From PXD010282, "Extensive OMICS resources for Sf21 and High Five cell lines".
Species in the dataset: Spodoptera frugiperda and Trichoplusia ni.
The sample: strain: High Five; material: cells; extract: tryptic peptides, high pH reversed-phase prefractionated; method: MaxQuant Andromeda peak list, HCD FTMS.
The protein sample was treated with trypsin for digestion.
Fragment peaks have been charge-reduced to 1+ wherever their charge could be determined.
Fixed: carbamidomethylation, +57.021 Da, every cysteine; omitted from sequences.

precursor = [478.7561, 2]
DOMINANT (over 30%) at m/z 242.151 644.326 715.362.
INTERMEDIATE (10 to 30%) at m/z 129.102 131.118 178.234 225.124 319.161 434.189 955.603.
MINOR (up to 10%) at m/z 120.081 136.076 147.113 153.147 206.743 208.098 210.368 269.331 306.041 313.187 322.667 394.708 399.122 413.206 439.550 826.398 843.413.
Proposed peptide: LQAPIDGDK
Estimated confidence: very high, 99%
Monoisotopic mass: 955.4975 Da
Bonds covered: 5 of 8
Precursor neutral mass: 955.498 Da
Residues the ladder does not order: L1-Q2, P4-I5, G7-D8
Marked peaks: 129.10 y1-H2O; 147.11 y1; 225.12 b2-NH3; 242.15 b2; 313.19 b3; 319.16 y3; 322.67 y6++; 413.21 y8-H2O++; 434.19 y4; 644.33 y6; 715.36 y7; 826.40 y8-NH3